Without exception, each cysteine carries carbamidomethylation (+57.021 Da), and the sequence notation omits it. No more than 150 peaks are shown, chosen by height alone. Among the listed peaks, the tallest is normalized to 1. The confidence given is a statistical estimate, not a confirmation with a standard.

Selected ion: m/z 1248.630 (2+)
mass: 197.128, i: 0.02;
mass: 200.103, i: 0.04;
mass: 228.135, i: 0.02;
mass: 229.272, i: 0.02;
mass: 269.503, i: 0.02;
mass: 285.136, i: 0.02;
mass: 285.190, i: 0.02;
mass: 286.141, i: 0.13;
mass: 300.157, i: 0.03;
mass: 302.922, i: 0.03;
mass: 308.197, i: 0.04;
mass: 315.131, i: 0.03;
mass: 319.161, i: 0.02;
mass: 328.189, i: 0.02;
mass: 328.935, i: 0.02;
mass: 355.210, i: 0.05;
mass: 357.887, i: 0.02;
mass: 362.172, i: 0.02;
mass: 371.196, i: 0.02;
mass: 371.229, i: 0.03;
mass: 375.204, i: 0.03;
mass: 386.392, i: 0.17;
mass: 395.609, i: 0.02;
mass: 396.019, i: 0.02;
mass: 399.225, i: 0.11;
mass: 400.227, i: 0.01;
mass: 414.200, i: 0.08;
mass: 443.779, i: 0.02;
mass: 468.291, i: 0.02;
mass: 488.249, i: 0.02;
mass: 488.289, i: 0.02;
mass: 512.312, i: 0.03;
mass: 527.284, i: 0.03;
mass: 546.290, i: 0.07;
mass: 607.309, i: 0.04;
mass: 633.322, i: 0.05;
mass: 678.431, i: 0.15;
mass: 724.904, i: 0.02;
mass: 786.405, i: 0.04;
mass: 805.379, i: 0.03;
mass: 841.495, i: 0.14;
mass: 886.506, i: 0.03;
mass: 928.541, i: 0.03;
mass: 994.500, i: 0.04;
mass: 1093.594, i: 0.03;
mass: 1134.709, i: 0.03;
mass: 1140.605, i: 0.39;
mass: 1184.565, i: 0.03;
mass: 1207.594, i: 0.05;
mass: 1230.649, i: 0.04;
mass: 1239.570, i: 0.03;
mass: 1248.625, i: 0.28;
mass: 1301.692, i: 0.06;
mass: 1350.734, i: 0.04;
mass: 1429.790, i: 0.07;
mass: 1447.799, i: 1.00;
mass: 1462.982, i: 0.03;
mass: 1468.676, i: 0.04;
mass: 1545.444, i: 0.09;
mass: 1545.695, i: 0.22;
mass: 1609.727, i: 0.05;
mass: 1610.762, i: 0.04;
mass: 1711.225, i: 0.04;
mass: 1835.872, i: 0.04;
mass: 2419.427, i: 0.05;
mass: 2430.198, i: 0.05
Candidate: GAAIDVFDMEPPIPSDYPLLHAK [strong, 90%]
Modified residues: none
Bond coverage: 9 of 22
Precursor neutral mass: 2495.245 Da
Peak identities: y13 = 1447.799; y10 = 1140.605; precursor 2+ = 1248.625; y6 = 678.431; y7 = 841.495; internal AIDV = 399.225; y13-H2O = 1429.790; y3 = 355.210; b3 = 200.103; internal PPIPSD = 607.309; y12 = 1350.734; internal PPI = 308.197; b6 = 527.284; internal AID = 300.157; internal DVF = 362.172; internal AAID = 371.196; y4 = 468.291; internal IDV = 328.189; internal AIDV isotope = 400.227

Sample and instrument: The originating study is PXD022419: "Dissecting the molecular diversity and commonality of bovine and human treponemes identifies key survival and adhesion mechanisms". Experimental condition: organism: Treponema phagedenis; material: cell pellet. Protease used: trypsin. Data acquired on Q Exactive.